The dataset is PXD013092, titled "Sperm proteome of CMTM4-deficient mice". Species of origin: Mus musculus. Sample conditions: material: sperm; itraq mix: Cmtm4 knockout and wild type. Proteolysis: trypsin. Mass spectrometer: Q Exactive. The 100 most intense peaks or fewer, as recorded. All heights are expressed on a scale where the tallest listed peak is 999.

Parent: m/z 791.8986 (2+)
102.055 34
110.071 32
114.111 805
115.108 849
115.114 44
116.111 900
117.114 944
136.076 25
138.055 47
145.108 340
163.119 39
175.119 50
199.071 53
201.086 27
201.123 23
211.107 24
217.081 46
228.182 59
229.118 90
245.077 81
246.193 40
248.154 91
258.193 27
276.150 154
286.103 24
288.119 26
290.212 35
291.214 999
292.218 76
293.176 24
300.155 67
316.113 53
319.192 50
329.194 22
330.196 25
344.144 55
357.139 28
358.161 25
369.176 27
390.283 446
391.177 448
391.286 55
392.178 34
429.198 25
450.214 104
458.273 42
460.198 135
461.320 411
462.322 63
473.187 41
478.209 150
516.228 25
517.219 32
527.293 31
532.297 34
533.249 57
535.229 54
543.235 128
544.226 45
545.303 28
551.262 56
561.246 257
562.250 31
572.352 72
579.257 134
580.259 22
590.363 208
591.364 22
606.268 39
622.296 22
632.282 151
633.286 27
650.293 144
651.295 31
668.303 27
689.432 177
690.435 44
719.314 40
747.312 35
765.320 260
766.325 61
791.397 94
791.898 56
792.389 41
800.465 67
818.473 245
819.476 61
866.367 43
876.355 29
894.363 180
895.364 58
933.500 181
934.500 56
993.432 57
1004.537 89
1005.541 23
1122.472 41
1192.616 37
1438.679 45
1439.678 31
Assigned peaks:
mz,ion
291.214,y1
390.283,y2
461.320,y3
590.363,y4
689.432,y5
818.473,y6
933.500,y7
1004.537,y8
1192.616,y10
276.150,b1
391.177,b2
478.209,b3
579.257,b4
650.293,b5
765.320,b6
894.363,b7
993.432,b8
1122.472,b9
572.352,y4-H2O
800.465,y6-H2O
460.198,b3-H2O
561.246,b4-H2O
632.282,b5-H2O
747.312,b6-H2O
876.355,b7-H2O
248.154,a1
450.214,a3
551.262,a4
622.296,a5
866.367,a7
791.898,prec^2
201.086,EA internal
201.123,EV-CO internal
211.107,EV-H2O internal
217.081,N[Deamidated]E-CO internal
229.118,EV internal
245.077,N[Deamidated]E internal
288.119,TAN[Deamidated] internal
300.155,VEA internal
316.113,AN[Deamidated]E internal
344.144,N[Deamidated]EV internal
358.161,EVE internal
429.198,EVEA internal
473.187,N[Deamidated]EVE internal
102.055,imm E
145.108,cleaved tag
114.111,tag reporter
115.108,tag reporter
115.114,tag reporter
116.111,tag reporter
117.114,tag reporter
292.218,y1 isotope
391.286,y2 isotope
392.178,b2 isotope
462.322,y3 isotope
562.250,b4-H2O isotope
580.259,b4 isotope
591.364,y4 isotope
633.286,b5-H2O isotope
651.295,b5 isotope
690.435,y5 isotope
766.325,b6 isotope
819.476,y6 isotope
895.364,b7 isotope
934.500,y7 isotope
1005.541,y8 isotope
Best match: [iTRAQ4plex]-MDSTAN[Deamidated]EVEAVK[iTRAQ4plex], probability 99%
Error: +1.7 ppm
Matched intensity: 88%
Bonds covered: 11 of 11
From protein: Protein disulfide-isomerase (P4hb, P09103)
Position in protein: 427-438
Protein's organism: Mus musculus
Observed mass: 1581.783 Da
Residues whose order the peaks leave open: none